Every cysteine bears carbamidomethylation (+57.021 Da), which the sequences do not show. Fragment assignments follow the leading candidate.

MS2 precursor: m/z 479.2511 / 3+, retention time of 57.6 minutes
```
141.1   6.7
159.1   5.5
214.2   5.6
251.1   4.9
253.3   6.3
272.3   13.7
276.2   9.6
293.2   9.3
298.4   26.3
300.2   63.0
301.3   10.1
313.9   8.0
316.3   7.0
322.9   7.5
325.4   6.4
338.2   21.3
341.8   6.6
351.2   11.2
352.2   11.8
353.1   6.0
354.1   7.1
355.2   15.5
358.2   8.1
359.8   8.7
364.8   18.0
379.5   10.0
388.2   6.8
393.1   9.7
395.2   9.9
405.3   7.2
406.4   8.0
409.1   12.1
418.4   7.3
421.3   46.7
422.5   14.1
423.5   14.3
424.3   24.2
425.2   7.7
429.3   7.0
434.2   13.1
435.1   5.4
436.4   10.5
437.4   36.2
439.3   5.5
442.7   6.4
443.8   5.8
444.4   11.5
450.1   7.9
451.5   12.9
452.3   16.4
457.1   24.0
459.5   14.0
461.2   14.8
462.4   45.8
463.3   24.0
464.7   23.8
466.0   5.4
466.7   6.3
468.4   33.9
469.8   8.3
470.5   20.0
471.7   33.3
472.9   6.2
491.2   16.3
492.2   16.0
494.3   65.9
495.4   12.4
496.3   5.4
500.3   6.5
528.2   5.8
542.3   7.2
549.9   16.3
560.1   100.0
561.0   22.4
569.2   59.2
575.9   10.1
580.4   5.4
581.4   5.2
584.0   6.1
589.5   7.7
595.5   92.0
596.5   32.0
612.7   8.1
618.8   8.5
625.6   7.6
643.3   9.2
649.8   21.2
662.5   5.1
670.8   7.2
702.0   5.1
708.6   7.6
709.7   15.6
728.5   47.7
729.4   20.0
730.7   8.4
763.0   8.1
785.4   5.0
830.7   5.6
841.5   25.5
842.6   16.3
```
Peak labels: 338.2: y2, 437.4: y3, 494.3: y4, 595.5: y5, 298.4: y5 2+, 708.6: y6, 569.2: y10 2+, 300.2: b2, 728.5: b6, 364.8: b6 2+, 841.5: b7, 421.3: b7 2+, 471.7: b8 2+, 500.3: b9 2+, 549.9: b10 2+, 272.3: a2, 159.1: imm(W), 495.4: y4 M+1, 596.5: y5 M+1, 729.4: b6 M+1, 842.6: b7 M+1
Sequences that fit:
- LWPEMAITGVYR (confidence 0.99)
Modifications: none
Calculated mass: 1434.7330 Da
Error: -1.0 ppm
Bonds covered: 6 of 11
Source protein: Large ribosomal subunit protein mL43 (Tb04.3I12.430, Q583E5)
Protein positions: 51-62
Neutral mass: 1434.731 Da

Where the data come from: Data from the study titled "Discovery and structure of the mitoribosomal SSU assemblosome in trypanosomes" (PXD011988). Origin (species): Trypanosoma brucei brucei TREU927. Experimental condition: strain: TREU927; material: affinity-purified mitoribosomal small subunit assembly intermediate. Protease: trypsin. Acquired on LTQ Orbitrap Elite. Fragment m/z values are accurate only to about 0.5.